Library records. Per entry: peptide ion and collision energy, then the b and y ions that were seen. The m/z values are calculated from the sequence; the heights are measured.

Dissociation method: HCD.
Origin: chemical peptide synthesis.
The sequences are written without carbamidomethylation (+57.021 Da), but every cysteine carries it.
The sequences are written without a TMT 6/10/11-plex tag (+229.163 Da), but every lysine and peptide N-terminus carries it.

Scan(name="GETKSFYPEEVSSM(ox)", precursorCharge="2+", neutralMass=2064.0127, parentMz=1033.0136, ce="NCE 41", mz_values=[166.053, 253.085, 287.192, 340.117, 416.234, 439.186, 517.282, 636.355, 684.882, 749.403, 813.924, 863.459, 874.540, 906.975, 961.572, 1108.640, 1271.704, 1497.799], intensity_values=[53, 34, 11, 9, 20, 1, 12, 100, 9, 62, 45, 5, 15, 2, 19, 20, 13, 1], ann=["y1", "y2", "b1", "y3", "b2", "y4", "b3", "b7²⁺", "b8²⁺", "b9²⁺", "b10²⁺", "b11²⁺", "b4", "b12²⁺", "b5", "b6", "b7", "b9"])

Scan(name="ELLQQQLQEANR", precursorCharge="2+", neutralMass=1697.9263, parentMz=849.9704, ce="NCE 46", mz_values=[175.119, 289.162, 359.213, 360.199, 472.297, 489.242, 585.381, 617.300, 713.440, 841.498, 969.557, 986.501, 1114.560, 1227.644], intensity_values=[33, 5, 100, 18, 61, 5, 38, 3, 21, 8, 4, 2, 1, 1], ann=["y1", "y2", "b1", "y3", "b2", "y4", "b3", "y5", "b4", "b5", "b6", "y8", "y9", "y10"])

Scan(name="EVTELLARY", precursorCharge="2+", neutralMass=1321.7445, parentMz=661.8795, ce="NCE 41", mz_values=[182.081, 338.182, 359.213, 409.219, 458.281, 522.303, 559.329, 571.343, 635.388, 688.371, 764.430, 801.456, 865.478, 914.540, 964.546, 985.577], intensity_values=[3, 5, 29, 4, 18, 4, 18, 6, 15, 100, 5, 77, 13, 21, 21, 11], ann=["y1", "y2", "b1", "y3", "b2", "y4", "b3", "b8²⁺", "y5", "b4", "y6", "b5", "y7", "b6", "y8", "b7"])

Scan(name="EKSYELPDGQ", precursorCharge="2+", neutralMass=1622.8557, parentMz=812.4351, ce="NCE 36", mz_values=[147.076, 204.098, 319.125, 359.213, 416.178, 529.262, 548.308, 604.850, 653.376, 710.890, 716.471, 739.401, 803.503, 966.566, 1095.609, 1208.693, 1265.657, 1420.772], intensity_values=[5, 4, 4, 4, 26, 3, 100, 31, 4, 26, 5, 4, 6, 8, 35, 11, 2, 1], ann=["y1", "y2", "y3", "b1", "y4", "y5", "b5²⁺", "b6²⁺", "b7²⁺", "b8²⁺", "b2", "b9²⁺", "b3", "b4", "b5", "b6", "y9", "b8"])

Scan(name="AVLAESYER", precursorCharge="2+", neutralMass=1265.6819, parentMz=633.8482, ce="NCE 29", mz_values=[175.119, 301.207, 304.162, 400.276, 467.225, 513.360, 554.257, 584.397, 683.299, 713.440, 754.337, 800.472, 867.421, 963.535, 966.489, 1092.578], intensity_values=[100, 52, 2, 50, 4, 38, 89, 30, 12, 96, 27, 42, 44, 17, 42, 57], ann=["y1", "b1", "y2", "b2", "y3", "b3", "y4", "b4", "y5", "b5", "y6", "b6", "y7", "b7", "y8", "b8"])

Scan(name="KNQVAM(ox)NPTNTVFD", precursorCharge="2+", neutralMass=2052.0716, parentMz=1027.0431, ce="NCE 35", mz_values=[281.113, 587.428, 630.860, 679.387, 701.471, 729.911, 786.932, 793.373, 829.530, 837.456, 886.990, 928.598, 999.635, 1146.671, 1260.714], intensity_values=[19, 22, 100, 10, 14, 32, 48, 5, 31, 22, 3, 40, 38, 10, 27], ann=["y2", "b1", "b7²⁺", "b8²⁺", "b2", "b9²⁺", "b10²⁺", "y7", "b3", "b11²⁺", "b12²⁺", "b4", "b5", "b6", "b7"])

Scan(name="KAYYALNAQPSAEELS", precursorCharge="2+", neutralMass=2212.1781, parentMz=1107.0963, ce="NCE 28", mz_values=[219.134, 477.219, 548.256, 587.428, 658.465, 677.400, 732.341, 741.429, 789.956, 821.529, 833.472, 868.990, 931.437, 933.512, 984.592, 998.033, 1054.575, 1055.629, 1168.713, 1282.756, 1353.793, 1481.852], intensity_values=[2, 1, 1, 6, 4, 20, 74, 100, 2, 6, 14, 12, 1, 28, 8, 50, 33, 10, 11, 8, 12, 39], ann=["y2", "y4", "y5", "b1", "b2", "b8²⁺", "y7", "b9²⁺", "b10²⁺", "b3", "b11²⁺", "b12²⁺", "y9", "b13²⁺", "b4", "b14²⁺", "b15²⁺", "b5", "b6", "b7", "b8", "b9"])

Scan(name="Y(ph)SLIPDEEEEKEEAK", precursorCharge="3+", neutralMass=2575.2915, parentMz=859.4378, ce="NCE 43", mz_values=[376.276, 447.313, 473.200, 531.832, 560.232, 576.355, 596.353, 660.874, 673.316, 705.398, 725.396, 786.400, 789.917, 895.957, 952.499, 998.480, 1062.656, 1191.698, 1790.906], intensity_values=[50, 29, 31, 16, 63, 21, 13, 9, 100, 15, 5, 60, 13, 28, 4, 12, 4, 4, 8], ann=["y1", "y2", "b1", "y5²⁺", "b2", "y3", "y6²⁺", "y7²⁺", "b3", "y4", "y8²⁺", "b4", "y9²⁺", "y11²⁺", "y12²⁺", "b6", "y5", "y6", "y11"])

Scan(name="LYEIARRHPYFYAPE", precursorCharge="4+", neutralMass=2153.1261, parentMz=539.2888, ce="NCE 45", mz_values=[148.060, 245.113, 316.150, 343.254, 423.586, 455.937, 488.295, 506.318, 510.291, 559.314, 566.345, 613.668, 634.875, 635.360, 637.347, 748.444, 764.933, 838.467], intensity_values=[6, 100, 2, 11, 4, 4, 3, 9, 30, 35, 11, 17, 2, 25, 3, 6, 6, 5], ann=["y1", "y2", "y3", "b1", "b8³⁺", "b9³⁺", "b6²⁺", "b2", "b10³⁺", "b11³⁺", "b7²⁺", "b12³⁺", "b8²⁺", "b3", "b13³⁺", "b4", "b10²⁺", "b11²⁺"])